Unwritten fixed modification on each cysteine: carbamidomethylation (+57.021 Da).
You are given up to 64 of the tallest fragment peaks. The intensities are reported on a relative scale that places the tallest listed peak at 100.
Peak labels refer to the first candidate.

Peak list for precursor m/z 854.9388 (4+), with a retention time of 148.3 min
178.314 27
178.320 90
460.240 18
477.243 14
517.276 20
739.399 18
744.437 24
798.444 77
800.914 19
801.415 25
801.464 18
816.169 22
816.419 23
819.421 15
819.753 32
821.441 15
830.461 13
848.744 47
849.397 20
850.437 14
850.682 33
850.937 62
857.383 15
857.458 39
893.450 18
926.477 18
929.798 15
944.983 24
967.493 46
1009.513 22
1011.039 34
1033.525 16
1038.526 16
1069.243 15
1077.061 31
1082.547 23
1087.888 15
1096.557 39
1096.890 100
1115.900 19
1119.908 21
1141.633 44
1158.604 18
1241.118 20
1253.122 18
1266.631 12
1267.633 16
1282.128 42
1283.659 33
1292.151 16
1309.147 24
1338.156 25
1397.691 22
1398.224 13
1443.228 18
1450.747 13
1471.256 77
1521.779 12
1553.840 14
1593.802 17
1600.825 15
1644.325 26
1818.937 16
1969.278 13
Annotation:
739.399: y7
1038.526: y20++
929.798: y27+++
1450.747: y28++
967.493: y28+++
477.243: z5
1266.631: z12
944.983: z18++
1309.147: z25++
517.276: b5
893.450: b26+++
926.477: b27+++
744.437: c7
801.464: c8
1158.604: c11
1600.825: c16
800.914: c16++
857.458: c17++
1011.039: c20++
1241.118: c24++
1471.256: c28++
1521.779: c29++
1593.802: c31++
1644.325: c32++
1096.557: c32+++
1818.937: z17+H
850.437: prec-H2O++++
850.682: prec-NH3++++
801.415: c16++ isotope
850.937: prec-NH3++++ isotope
1096.890: c32+++ isotope
1267.633: z12 isotope
Possible peptides:
1) GVFNVLPGYGHTVGNALAVHMDVDTLVFTGSTK (firm, 99%)
Monoisotopic mass: 3415.7235 Da | Share of listed intensity explained: 51% | Backbone bonds with an ion: 18 of 32 | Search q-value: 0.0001 | Measured neutral mass: 3415.726 Da | Order taken from the database: G1-V5, Y9-H11, T12-V13, G14-N15, A18-H20, D22-D24, T25-L26, G30-S31

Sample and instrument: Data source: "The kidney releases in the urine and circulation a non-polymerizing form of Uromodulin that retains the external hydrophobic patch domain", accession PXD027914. The sample: organism: Homo sapiens; method: Orbitrap Fusion Lumos, trypsin digest, EThcD. The digesting enzyme was trypsin. MS/MS fragmentation: EThcD.